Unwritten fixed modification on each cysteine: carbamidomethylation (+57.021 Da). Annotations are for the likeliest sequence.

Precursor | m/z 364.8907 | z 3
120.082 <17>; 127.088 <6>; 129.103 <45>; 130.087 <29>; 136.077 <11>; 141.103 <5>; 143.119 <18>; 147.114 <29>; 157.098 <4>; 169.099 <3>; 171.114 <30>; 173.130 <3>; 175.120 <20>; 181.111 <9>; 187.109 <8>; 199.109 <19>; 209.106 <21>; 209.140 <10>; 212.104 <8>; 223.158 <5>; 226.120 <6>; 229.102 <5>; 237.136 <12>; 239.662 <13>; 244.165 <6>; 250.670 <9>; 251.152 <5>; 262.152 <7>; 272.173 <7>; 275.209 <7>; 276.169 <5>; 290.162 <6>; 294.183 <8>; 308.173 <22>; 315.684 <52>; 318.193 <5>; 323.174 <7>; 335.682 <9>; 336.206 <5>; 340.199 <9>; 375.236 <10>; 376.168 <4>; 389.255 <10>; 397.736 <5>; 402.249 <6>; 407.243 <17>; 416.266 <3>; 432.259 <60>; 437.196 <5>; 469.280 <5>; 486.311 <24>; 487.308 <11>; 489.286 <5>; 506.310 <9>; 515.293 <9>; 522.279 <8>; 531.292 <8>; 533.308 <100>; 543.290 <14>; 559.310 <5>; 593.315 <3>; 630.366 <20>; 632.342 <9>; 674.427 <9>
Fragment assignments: 147.114 [y1 +K], 275.209 [y2 +K], 389.255 [y3 +N], 486.311 [y4 +P], 294.183 [y5^2 +T], 171.114 [b2 +GI], 308.173 [b3 +H], 407.243 [b4 +V], 506.310 [b5 +V], 129.103 [y1-H2O], 130.087 [y1-NH3], 469.280 [y4-NH3], 290.162 [b3-H2O], 143.119 [a2], 336.206 [internal-HVV], 340.199 [internal-PNK]
Best candidate: GIHVVTPNKK (confidence 99%)
Chemical formula: C49H85N15O13
Calculated monoisotopic mass: 1091.6451 Da
Intensity explained: 32%
Precursor neutral mass: 1091.650 Da

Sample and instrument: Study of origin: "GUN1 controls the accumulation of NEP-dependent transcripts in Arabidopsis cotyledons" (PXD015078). Sample origin: Arabidopsis thaliana. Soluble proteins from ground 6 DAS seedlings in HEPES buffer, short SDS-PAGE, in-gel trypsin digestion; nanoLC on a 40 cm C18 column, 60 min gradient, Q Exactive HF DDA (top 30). Sample conditions: strain: Col-0; genotype: wild type; material: seedlings (cotyledons); treatment: lincomycin; time: 6 days after sowing; extract: soluble protein fraction. Enzyme: trypsin.